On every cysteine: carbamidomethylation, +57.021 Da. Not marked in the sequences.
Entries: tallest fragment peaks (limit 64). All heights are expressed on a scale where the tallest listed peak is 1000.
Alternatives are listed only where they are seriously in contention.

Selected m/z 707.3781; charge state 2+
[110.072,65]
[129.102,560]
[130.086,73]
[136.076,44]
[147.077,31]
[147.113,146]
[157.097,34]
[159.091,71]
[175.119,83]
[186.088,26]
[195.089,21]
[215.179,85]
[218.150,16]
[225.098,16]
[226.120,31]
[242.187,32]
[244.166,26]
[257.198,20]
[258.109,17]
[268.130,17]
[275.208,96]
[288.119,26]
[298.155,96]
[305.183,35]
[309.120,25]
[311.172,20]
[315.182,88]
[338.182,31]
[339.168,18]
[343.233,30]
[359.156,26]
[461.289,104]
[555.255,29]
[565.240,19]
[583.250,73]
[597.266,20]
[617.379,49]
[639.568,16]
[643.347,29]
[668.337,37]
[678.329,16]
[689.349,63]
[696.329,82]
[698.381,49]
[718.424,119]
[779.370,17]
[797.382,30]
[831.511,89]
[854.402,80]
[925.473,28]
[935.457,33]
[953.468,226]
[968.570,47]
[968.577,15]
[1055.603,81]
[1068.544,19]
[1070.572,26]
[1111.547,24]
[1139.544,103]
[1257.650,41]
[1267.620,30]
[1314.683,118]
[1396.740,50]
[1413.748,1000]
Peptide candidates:
1. VGSDSHLTGVWKK (99%)
Modifications: none
Elemental formula: C63H100N18O19
Theoretical neutral mass: 1412.7412 Da
Mass error: +0.3 ppm
Matched intensity: 80%
Cleavages seen: 11 of 12
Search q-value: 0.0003
Organism: Brachypodium distachyon
Neutral mass: 1412.742 Da
Peak assignments: 147.113 y1 | 275.208 y2 | 461.289 y3 | 617.379 y5 | 718.424 y6 | 831.511 y7 | 968.570 y8 | 1055.603 y9 | 1257.650 y11 | 1314.683 y12 | 157.097 b2 | 359.156 b4 | 583.250 b6 | 696.329 b7 | 797.382 b8 | 854.402 b9 | 953.468 b10 | 1139.544 b11 | 130.086 y1-NH3 | 257.198 y2-H2O | 226.120 b3-H2O | 565.240 b6-H2O | 678.329 b7-H2O | 779.370 b8-H2O | 935.457 b10-H2O | 129.102 a2 | 555.255 a6 | 668.337 a7 | 925.473 a10 | 1111.547 a11 | 698.381 prec-H2O^2 | 1413.748 prec | 225.098 int SH | 315.182 int WK | 338.182 int SHL | 110.072 imm H | 159.091 imm W

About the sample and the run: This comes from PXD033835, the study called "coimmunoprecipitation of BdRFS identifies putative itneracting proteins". Derived from Brachypodium distachyon. Sample details: material: leaf; health: healthy; extract: co-immunoprecipitation eluate, in-gel trypsin digest. Cleaved with trypsin. Mass spectrometer: Q Exactive HF. The peak lists were processed by MaxQuant, which moves fragments of known charge to their 1+ m/z.